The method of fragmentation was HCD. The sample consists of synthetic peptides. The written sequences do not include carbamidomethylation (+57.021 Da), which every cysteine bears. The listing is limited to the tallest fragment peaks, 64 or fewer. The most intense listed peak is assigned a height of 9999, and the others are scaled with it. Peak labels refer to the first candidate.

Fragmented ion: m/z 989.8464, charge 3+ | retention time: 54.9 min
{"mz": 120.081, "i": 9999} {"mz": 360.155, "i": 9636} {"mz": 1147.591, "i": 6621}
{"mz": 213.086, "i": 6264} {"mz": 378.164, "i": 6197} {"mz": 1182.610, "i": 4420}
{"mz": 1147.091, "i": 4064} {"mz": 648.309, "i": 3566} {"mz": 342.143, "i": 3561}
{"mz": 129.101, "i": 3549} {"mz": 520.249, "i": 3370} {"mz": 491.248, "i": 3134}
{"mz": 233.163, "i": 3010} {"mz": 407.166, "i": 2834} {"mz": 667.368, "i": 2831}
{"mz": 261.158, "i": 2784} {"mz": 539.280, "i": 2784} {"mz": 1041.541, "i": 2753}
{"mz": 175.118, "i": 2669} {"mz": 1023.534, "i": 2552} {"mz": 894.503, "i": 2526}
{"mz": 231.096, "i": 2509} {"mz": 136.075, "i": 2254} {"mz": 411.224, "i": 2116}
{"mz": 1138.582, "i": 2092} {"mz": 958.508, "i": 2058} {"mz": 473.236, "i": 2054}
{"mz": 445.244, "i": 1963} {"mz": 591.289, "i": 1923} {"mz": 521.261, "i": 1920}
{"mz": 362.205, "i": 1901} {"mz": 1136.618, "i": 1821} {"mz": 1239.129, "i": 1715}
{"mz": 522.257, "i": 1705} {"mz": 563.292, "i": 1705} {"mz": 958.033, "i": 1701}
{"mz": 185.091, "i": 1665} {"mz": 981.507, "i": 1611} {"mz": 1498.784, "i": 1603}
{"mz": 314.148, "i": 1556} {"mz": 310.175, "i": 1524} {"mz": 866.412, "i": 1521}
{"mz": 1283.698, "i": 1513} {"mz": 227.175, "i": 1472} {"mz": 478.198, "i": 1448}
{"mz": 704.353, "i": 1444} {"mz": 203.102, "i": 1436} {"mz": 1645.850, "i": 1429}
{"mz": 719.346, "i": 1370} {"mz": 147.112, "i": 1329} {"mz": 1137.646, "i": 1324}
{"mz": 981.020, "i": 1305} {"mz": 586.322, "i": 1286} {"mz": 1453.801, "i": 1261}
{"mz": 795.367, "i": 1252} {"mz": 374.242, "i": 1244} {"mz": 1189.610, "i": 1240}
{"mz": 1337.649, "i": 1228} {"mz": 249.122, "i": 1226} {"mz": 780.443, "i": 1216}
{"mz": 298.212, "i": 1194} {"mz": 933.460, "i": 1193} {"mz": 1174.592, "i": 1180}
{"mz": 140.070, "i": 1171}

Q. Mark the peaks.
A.
* 147.11 = y1 +K
* 310.18 = y2 +Y
* 411.22 = y3 +T
* 539.28 = y4 +Q
* 667.37 = y5 +K
* 894.50 = y7 +NL
* 1023.53 = y8 +E
* 1136.62 = y9 +L
* 1283.70 = y10 +F
* 1498.78 = y12 +SQ
* 1645.85 = y13 +F
* 1147.09 = y19++
* 1182.61 = y20++ +A
* 1239.13 = y21++ +L
* 231.10 = b2 +ET
* 378.16 = b3 +F
* 491.25 = b4 +L
* 129.10 = y1-H2O
* 522.26 = y4-NH3
* 1138.58 = y19-NH3++
* 213.09 = b2-H2O
* 360.16 = b3-H2O
* 473.24 = b4-H2O
* 586.32 = b5-H2O
* 203.10 = a2
* 227.18 = int LL
* 233.16 = int FL-CO
* 249.12 = int TF
* 261.16 = int FL
* 298.21 = int LLA
* 362.21 = int TFL
* 374.24 = int FLL
* 407.17 = int PDGH
* 520.25 = int PDGHL
* 648.31 = int PDGHLQ
* 120.08 = F immonium
* 136.08 = Y immonium
* 1147.59 = y19++ M+1

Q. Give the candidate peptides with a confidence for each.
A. ETFLLAPDGHLQFSQFLENLKQTYK
Probability: 0.99

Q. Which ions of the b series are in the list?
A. b2, b3 and b4.

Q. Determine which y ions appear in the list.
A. y1, y2, y3, y4, y5, y7, y8, y9, y10, y12, y13, y19, y20 and y21.